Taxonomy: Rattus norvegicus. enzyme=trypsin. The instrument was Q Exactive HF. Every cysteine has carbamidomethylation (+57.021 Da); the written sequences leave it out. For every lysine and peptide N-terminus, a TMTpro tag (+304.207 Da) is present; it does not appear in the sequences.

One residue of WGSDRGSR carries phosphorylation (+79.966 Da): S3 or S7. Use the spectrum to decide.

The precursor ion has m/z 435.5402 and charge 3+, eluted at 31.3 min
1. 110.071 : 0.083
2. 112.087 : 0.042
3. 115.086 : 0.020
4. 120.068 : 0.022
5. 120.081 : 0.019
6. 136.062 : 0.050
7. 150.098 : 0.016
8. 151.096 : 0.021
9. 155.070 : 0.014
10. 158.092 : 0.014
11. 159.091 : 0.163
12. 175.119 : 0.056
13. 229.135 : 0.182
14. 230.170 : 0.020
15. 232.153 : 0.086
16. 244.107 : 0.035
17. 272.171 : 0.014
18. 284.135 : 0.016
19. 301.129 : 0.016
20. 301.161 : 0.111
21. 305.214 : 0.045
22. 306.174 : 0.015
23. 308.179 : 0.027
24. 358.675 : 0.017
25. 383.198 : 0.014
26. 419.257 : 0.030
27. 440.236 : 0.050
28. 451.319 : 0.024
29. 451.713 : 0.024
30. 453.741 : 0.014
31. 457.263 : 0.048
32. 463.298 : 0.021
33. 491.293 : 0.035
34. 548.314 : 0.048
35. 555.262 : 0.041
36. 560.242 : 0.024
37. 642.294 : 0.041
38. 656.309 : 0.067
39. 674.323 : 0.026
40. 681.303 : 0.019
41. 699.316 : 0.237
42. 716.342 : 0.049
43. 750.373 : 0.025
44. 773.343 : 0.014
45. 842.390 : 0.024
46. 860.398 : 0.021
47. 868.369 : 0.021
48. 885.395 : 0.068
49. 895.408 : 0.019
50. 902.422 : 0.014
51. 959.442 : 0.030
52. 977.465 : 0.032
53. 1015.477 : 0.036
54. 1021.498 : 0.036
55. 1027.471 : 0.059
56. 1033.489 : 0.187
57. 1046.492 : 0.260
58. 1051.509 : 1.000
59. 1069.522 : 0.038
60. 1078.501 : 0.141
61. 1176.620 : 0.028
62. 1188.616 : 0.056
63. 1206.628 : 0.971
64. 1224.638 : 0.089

b5++ at 453.741 and b4 at 750.373: consistent with S7, not with S3. The modification is on S7: WGSDRGS[Phospho]R.

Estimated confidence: very high
Annotation:
175.12	y1
491.29	b1
548.31	b2
750.37	b4
453.74	b5++
158.09	y1-NH3
301.16	y3-H3PO4
457.26	y4-H3PO4
229.14	y4-H3PO4++
716.34	y7-H3PO4
358.68	y7-H3PO4++
463.30	a1
112.09	immonium R-NH3
159.09	immonium W
305.21	cleaved tag